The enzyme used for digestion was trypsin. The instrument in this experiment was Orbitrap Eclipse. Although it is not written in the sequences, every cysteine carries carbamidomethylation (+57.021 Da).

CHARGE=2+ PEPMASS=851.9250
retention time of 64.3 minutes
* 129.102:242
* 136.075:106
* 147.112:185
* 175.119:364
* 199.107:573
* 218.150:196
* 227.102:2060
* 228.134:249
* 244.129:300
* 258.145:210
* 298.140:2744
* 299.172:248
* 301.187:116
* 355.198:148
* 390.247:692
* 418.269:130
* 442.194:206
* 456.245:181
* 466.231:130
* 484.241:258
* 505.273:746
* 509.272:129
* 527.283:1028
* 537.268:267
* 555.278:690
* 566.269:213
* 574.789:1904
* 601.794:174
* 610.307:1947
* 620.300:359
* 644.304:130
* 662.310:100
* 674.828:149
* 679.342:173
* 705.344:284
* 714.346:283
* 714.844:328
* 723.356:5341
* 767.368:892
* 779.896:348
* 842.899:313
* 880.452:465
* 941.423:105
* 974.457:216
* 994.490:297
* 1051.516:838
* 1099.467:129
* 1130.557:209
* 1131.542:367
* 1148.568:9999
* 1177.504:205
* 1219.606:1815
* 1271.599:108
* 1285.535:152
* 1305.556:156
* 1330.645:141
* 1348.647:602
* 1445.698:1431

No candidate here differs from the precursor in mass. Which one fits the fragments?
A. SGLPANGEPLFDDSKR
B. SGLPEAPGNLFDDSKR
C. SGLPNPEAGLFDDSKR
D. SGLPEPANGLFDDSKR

The answer is SGLPEAPGNLFDDSKR, option B. A count of matched b and y ions gives 13 for A, 21 for B, 13 for C and 17 for D.

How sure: 0.99
Marked peaks:
| m/z | ion |
|---|---|
| 175.119 | y1 |
| 199.107 | PE-CO internal |
| 227.102 | PE internal |
| 228.134 | NL internal |
| 258.145 | b3 |
| 298.140 | PEA internal |
| 355.198 | b4 |
| 390.247 | y3 |
| 456.245 | a5 |
| 466.231 | b5-H2O |
| 484.241 | b5 |
| 505.273 | y4 |
| 527.283 | a6 |
| 537.268 | b6-H2O |
| 555.278 | b6 |
| 566.269 | y10-NH3 2+ |
| 574.789 | y10 2+ |
| 601.794 | y11-NH3 2+ |
| 610.307 | y11 2+ |
| 620.300 | y5 |
| 644.304 | PGNLFD internal |
| 674.828 | y12 2+ |
| 714.346 | y13-H2O 2+ |
| 714.844 | y13-NH3 2+ |
| 723.356 | y13 2+ |
| 767.368 | y6 |
| 779.896 | y14 2+ |
| 880.452 | y7 |
| 994.490 | y8 |
| 1051.516 | y9 |
| 1130.557 | y10-H2O |
| 1131.542 | y10-NH3 |
| 1148.568 | y10 |
| 1219.606 | y11 |
| 1330.645 | y12-H2O |
| 1348.647 | y12 |
| 1445.698 | y13 |